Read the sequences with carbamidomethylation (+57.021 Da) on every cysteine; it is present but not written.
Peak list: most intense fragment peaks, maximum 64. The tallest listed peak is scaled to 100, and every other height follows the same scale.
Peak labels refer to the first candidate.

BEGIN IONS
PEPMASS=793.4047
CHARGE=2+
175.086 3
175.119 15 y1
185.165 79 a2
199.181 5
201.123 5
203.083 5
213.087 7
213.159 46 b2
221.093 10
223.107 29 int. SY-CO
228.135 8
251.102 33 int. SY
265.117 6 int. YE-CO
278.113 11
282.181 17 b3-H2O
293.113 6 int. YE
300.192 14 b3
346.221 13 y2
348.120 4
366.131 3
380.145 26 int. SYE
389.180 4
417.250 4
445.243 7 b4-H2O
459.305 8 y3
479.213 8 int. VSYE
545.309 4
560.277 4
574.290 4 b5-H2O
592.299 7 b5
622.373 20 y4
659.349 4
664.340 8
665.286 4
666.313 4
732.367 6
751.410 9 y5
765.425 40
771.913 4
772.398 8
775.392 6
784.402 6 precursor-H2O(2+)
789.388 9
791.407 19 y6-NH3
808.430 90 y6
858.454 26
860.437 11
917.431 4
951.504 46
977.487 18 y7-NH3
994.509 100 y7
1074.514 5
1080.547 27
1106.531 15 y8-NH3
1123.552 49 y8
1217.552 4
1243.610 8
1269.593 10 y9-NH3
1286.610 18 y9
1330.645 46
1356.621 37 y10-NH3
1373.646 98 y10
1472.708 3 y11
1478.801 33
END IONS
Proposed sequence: IVSYEWGEYIK(carb)R (prob. 0.90)
PTMs: carbamylation on K11; Monoisotopic mass: 1584.7936 Da; Backbone bonds with an ion: 11 of 11; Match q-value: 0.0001

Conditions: This one is from Pseudomonas aeruginosa BWHPSA046. Protein cleavage by trypsin. Instrument: Q Exactive Plus. Note that fragments of known charge are reported as if singly charged.